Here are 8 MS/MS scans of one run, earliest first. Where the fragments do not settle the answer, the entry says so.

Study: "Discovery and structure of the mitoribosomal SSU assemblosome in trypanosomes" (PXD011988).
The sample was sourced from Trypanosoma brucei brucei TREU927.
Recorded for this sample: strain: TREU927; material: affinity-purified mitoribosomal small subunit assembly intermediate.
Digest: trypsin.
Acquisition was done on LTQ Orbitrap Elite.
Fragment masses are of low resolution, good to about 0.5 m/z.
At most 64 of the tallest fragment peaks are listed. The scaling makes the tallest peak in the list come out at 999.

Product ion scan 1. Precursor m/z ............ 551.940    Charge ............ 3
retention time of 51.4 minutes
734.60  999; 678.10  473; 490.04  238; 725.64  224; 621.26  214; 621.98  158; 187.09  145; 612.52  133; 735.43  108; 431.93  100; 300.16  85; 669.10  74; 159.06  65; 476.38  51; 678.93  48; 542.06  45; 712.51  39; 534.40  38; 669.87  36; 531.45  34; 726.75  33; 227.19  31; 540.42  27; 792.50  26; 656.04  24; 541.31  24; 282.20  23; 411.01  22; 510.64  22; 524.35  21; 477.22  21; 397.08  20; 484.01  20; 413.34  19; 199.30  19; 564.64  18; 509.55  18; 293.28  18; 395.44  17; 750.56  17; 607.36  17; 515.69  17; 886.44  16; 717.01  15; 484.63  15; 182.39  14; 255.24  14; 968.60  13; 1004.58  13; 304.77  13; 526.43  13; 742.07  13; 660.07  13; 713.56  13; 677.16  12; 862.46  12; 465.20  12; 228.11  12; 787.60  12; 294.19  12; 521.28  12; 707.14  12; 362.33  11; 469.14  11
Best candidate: SVLIDLEPGTMDSVR and a sodium ion in place of a proton (+21.982 Da), position not fixed by the fragments, 0.40
Peak identities:
y13²⁺: 734.60
y12²⁺: 678.10
y13-H2O²⁺: 725.64
y11²⁺: 621.26
b2: 187.09
y11-H2O²⁺: 612.52
y8²⁺: 431.93
b3: 300.16
a2: 159.06
y4: 476.38
b7: 792.50
b3-H2O: 282.20
b10²⁺: 524.35
y4 13C: 477.22
b7²⁺: 397.08

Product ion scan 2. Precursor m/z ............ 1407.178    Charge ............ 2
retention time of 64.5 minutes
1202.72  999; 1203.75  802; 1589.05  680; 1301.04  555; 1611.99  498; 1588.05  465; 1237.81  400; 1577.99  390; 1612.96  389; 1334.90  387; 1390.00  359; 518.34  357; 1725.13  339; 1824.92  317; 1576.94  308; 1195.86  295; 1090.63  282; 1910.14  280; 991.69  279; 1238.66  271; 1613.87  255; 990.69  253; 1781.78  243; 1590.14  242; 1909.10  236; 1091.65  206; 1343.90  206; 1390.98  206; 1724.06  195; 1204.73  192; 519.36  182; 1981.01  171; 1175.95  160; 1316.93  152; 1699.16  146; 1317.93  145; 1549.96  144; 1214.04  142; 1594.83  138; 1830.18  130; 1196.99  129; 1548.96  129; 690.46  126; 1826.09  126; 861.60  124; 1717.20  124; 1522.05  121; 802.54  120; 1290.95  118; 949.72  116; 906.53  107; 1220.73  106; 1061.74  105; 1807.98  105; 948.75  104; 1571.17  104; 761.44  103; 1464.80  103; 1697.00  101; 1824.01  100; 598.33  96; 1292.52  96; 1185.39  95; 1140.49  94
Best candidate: AGPYGQIFRPDNFIFGQSGAGN[Deamidated]NWAK, 0.55; else AGPYGQIFRPDNFIFGQSGAGNN[Deamidated]WAK, 0.25
The peaks do not settle the modification site.
From protein: Tubulin beta chain (TB927.1.2330, Q4GYY6)
Peak identities for the first candidate:
b11: 1202.72
b11 13C: 1203.75
y15: 1611.99
y12: 1237.81
y15 13C: 1612.96
y4: 518.34
b14: 1576.94
y11: 1090.63
b17 13C: 1910.14
y12 13C: 1238.66
b9: 990.69
b17: 1909.10
y11 13C: 1091.65
b15: 1724.06
y15-NH3: 1594.83
a14: 1548.96
y6: 690.46
y12-NH3: 1220.73
y7: 761.44
y17: 1824.01

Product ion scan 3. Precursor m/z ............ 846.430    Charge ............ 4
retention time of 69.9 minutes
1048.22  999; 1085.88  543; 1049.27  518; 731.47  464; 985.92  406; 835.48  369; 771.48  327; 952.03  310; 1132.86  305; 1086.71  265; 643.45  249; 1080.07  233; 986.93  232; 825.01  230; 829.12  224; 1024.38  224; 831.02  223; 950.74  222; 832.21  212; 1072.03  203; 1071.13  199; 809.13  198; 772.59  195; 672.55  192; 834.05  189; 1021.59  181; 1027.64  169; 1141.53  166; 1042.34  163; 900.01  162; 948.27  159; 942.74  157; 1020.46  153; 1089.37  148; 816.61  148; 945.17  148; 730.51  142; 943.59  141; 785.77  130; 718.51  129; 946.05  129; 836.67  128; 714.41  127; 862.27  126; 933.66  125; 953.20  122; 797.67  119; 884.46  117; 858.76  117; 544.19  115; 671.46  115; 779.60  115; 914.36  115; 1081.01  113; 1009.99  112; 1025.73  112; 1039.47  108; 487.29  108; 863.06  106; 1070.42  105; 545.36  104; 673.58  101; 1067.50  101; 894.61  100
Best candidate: not identified

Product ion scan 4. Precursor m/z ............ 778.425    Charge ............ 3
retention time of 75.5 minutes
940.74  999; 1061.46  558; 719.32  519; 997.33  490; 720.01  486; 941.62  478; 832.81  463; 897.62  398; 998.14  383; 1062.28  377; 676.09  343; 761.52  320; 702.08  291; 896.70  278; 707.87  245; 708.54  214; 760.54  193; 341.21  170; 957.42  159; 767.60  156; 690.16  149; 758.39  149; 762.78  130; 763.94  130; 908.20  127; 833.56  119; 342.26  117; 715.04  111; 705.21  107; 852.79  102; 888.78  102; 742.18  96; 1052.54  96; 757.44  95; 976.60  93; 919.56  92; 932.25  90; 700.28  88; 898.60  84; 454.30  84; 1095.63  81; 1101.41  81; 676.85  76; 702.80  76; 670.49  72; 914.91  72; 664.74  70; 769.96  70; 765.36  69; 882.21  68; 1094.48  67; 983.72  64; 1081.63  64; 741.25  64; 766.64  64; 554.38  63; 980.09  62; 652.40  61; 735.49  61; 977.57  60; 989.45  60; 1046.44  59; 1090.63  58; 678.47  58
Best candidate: not identified

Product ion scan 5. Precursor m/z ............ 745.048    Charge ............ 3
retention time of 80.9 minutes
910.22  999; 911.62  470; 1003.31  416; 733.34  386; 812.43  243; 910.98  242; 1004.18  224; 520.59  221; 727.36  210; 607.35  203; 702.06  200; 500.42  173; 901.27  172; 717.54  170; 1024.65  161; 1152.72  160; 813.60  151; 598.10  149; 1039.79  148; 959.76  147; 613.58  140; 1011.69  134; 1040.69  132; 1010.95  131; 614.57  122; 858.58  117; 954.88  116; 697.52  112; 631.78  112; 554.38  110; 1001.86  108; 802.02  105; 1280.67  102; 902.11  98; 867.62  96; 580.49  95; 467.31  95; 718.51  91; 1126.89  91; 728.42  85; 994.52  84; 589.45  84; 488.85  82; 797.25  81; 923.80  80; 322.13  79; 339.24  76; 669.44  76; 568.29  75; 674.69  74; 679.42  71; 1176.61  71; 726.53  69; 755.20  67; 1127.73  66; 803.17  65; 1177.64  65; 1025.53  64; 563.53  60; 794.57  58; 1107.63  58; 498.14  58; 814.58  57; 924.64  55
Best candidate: EVSVPEEDAISPESLILVLR with a calcium ion in place of two protons (+37.947 Da) (unlocalised), 0.90
From protein: RNA-editing substrate-binding complex 8 protein HEAT repeats domain-containing protein (Tb10.6k15.0150, Q389W4)
Peak identities:
y16²⁺: 910.22
y18²⁺: 1003.31
y9²⁺: 520.59
b13-H2O²⁺: 702.06
y4: 500.42
b11²⁺: 598.10
y9: 1039.79
y17²⁺: 959.76
y5: 613.58
b16-H2O²⁺: 858.58
b10²⁺: 554.38
b15-H2O²⁺: 802.02
b16²⁺: 867.62
y10: 1126.89
b9: 994.52
y14²⁺: 797.25
b11-H2O: 1176.61
y6: 726.53
y10 13C: 1127.73
b11-H2O 13C: 1177.64
b10: 1107.63

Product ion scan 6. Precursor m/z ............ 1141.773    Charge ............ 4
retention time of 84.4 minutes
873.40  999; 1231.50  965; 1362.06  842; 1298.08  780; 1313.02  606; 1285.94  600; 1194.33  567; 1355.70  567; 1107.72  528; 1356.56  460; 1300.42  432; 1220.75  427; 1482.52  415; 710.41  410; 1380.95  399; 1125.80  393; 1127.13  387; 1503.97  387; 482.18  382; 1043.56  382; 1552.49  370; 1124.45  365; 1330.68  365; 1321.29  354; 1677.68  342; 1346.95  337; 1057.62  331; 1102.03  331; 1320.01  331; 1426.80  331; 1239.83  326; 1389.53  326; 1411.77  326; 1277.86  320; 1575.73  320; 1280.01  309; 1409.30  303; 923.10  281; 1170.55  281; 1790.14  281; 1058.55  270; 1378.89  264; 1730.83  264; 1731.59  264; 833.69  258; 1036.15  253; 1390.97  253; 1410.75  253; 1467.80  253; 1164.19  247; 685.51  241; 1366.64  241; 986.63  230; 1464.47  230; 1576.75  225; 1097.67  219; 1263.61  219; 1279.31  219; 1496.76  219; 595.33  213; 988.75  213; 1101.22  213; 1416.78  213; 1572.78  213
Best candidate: VSDTVVEPYNTTLSVHQLVENSDESMC[Carbamidomethyl]IDNEALYDIC[Carbamidomethyl]FR isolated at M+1, 0.65; else VSDTVVEPYNTTLSVHQLVENSDESMC[Carbamidomethyl]IDN[Deamidated]EALYDIC[Carbamidomethyl]FR, 0.05; else VSDTVVEPYN[Deamidated]TTLSVHQLVENSDESMC[Carbamidomethyl]IDNEALYDIC[Carbamidomethyl]FR, 0.05
Peak identities for the first candidate:
y6: 873.40
y10: 1300.42
y5: 710.41
y3: 482.18
y22²⁺: 1346.95
y8: 1057.62
y8 13C: 1058.55
y7: 986.63
b20-H2O²⁺: 1097.67
y4: 595.33
y26²⁺: 1572.78

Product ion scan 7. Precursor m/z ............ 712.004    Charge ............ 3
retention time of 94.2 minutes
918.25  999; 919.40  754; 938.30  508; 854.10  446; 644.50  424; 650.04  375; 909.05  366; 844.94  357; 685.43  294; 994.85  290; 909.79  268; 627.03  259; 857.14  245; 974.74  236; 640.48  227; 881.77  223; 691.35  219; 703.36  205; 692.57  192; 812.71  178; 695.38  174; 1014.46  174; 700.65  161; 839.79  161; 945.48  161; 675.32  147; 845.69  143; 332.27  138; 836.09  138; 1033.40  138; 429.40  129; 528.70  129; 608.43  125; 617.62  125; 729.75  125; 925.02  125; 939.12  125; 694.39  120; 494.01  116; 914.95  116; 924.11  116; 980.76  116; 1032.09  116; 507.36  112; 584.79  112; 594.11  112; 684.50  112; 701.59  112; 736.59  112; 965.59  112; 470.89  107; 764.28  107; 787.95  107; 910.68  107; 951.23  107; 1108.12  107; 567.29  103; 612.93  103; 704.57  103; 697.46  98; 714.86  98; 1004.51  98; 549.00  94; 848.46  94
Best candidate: unknown

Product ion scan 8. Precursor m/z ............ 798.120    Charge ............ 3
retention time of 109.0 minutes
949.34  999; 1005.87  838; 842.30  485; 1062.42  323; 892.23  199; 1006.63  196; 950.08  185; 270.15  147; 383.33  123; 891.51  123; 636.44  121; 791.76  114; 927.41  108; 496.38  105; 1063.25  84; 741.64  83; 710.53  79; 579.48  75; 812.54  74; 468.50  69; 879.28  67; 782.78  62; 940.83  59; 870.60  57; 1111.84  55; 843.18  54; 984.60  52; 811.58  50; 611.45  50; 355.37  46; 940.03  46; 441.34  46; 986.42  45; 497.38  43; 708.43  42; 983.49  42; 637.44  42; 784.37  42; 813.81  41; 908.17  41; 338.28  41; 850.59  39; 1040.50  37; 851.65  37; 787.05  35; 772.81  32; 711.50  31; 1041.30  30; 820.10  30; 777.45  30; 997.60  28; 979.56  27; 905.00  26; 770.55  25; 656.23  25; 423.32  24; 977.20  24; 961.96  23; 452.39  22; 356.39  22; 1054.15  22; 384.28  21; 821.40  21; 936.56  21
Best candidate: GLVLLDVTPLSLGIETLGGVFTR with a sodium ion in place of a proton (+21.982 Da); the site is not settled, 0.90
From protein: Heat shock 70 kDa protein, mitochondrial, putative (Tb06.4F7.750, Q585X3)
Peak identities:
y18²⁺: 949.34
y19²⁺: 1005.87
y16²⁺: 842.30
y20²⁺: 1062.42
b3: 270.15
b4: 383.33
y17²⁺: 891.51
y6: 636.44
y15²⁺: 791.76
b5: 496.38
b7: 710.53
y5: 579.48
y21²⁺: 1111.84
b8: 811.58
b5 13C: 497.38
y6 13C: 637.44
y8: 850.59
b7 13C: 711.50
y3: 423.32
b4 13C: 384.28